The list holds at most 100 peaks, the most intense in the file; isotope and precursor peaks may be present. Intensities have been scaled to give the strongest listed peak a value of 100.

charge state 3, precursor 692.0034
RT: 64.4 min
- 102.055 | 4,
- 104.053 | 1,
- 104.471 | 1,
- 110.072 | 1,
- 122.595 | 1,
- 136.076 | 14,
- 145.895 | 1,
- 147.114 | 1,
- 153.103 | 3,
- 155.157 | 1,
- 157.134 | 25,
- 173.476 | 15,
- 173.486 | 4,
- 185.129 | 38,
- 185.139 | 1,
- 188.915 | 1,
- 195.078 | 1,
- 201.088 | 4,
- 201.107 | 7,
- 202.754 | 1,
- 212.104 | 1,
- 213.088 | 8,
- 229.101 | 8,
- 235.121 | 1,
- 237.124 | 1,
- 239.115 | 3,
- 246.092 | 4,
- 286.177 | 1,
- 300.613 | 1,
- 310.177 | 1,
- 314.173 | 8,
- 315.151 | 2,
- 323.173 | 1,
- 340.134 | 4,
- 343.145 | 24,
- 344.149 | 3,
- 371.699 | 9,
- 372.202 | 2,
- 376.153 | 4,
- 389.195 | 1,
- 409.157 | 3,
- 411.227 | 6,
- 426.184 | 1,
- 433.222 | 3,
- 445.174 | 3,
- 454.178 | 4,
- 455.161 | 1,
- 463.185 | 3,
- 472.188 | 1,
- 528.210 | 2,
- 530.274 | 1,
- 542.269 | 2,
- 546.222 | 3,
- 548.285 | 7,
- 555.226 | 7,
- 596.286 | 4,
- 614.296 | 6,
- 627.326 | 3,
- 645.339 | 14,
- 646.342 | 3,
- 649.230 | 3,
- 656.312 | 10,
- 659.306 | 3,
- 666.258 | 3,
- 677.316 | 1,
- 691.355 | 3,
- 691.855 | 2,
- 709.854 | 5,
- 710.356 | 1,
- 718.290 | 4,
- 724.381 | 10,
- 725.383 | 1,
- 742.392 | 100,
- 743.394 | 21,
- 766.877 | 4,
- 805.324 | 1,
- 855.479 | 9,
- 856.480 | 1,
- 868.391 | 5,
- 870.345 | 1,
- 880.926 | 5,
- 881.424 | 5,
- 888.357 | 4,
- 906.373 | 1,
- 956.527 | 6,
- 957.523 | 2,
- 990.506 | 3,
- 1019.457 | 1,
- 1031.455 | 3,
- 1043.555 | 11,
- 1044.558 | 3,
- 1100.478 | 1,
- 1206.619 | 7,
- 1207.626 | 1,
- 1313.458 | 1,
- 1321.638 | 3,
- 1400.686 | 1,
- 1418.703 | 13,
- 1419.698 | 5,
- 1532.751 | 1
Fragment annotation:
immonium E 102.055
immonium M 104.053
immonium H 110.072
immonium Y 136.076
y1 147.114
a2 157.134
b2 185.129
int(AE) 201.088
int(PM-CO) 201.107
int(NP) 212.104
int(PD) 213.088
int(PM) 229.101
int(PH) 235.121
int(HT) 239.115
int(MN) 246.092
a3 286.177
y2 310.177
b3 314.173
y5++ 323.173
int(PMN) 343.145
int(PMN) iso1 344.149
y6++ 371.699
y6++ iso1 372.202
int(PDY) 376.153
b4 411.227
int(PPHT) 433.222
int(PDYS) 463.185
int(EPMN) 472.188
y4-H2O 530.274
b5 542.269
y4 548.285
int(PMNPD) 555.226
int(PPHTY) 596.286
y5-H2O 627.326
y5 645.339
y5 iso1 646.342
b6 656.312
int(PDYSTL) 677.316
y12++ 709.854
y12++ iso1 710.356
int(PMNPDY) 718.290
y6-H2O 724.381
y6-H2O iso1 725.383
y6 742.392
y6 iso1 743.394
y13++ 766.877
y7 855.479
y7 iso1 856.480
b8 868.391
y15++ 880.926
y15++ iso1 881.424
y8 956.527
y8 iso1 957.523
b9 1031.455
y9 1043.555
y9 iso1 1044.558
b10-H2O 1100.478
y10 1206.619
y10 iso1 1207.626
y11 1321.638
y12-H2O 1400.686
y12 1418.703
y12 iso1 1419.698
y13 1532.751
Proposed peptides: {"LAEPMNPDYSTLPPHTYK": 0.99}
Molecular formula: C94H140N22O29S; Monoisotopic mass: 2072.9877 Da; Mass error: +0.3 ppm; Intensity explained: 84%; Protein match: Lipoprotein, putative (DVU_0148, Q72FR5); Position in protein: 50-67; Taxon: Nitratidesulfovibrio vulgaris

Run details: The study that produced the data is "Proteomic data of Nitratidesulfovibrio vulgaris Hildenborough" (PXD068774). The biological material was derived from Nitratidesulfovibrio vulgaris str. Hildenborough. Conditions of this sample: strain: Hildenborough DSM 644; material: whole cell pellet; treatment: no sulfamethoxazole; dose: 0 µM; medium: hydrogen, acetate, sulfate; time: day 31, late stationary phase; extract: tryptic digest of crude extract. The enzyme used for digestion was trypsin. Which instrument and fragmentation? Orbitrap Fusion and HCD.